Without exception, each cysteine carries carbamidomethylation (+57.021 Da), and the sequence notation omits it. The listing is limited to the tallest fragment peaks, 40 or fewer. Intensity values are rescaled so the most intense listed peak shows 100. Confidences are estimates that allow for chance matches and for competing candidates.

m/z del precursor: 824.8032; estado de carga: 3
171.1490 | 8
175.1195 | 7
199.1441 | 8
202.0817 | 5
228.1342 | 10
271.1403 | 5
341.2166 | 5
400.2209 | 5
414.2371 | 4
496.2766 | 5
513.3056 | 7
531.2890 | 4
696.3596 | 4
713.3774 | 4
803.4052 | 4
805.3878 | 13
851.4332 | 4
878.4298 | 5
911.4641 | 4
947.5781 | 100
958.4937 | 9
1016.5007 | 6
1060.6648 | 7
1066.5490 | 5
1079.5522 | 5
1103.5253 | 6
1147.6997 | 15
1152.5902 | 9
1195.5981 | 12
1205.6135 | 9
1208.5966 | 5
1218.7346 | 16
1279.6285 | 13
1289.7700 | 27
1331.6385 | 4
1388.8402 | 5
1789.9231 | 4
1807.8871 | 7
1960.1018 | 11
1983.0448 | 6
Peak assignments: 175.1195 y1 +R | 947.5781 y9 | 1060.6648 y10 +I | 1147.6997 y11 +S | 1218.7346 y12 +A | 1289.7700 y13 +A | 1388.8402 y14 +V | 1960.1018 y20 | 199.1441 b2 +VV | 400.2209 b4 +SN | 513.3056 b5 +I | 713.3774 b7 +AE | 496.2766 b5-NH3 | 696.3596 b7-NH3 | 1066.5490 b11-H2O | 171.1490 a2 | 202.0817 internal SN | 228.1342 internal NI | 271.1403 internal VGN | 414.2371 internal VSNI
Peptide matches: {"VVSNIAEVGNTVAASIPLALAHGLR": "90%"}
Matched intensity: 66%; From protein: Beta-ketoacyl-[acyl-carrier-protein] synthase III (fabH, Q9HYR2); Location: 270-294; Observed mass: 2471.388 Da; Order taken from the database: S3-N4, A6-E7, V8-T11, P17-L24

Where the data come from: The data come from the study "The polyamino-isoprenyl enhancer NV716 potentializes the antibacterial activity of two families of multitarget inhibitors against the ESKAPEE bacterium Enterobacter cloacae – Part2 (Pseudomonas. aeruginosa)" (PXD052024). Species of origin: Pseudomonas aeruginosa BWHPSA046. Conditions of this sample: strain: PAO1; material: total cell lysate; extract: streptavidin enrichment of desthiobiotin-clicked proteins. Digestion protease: trypsin. MS instrument: Q Exactive Plus. Processing: isotope clusters collapsed and converted to charge 1; other peaks left as measured.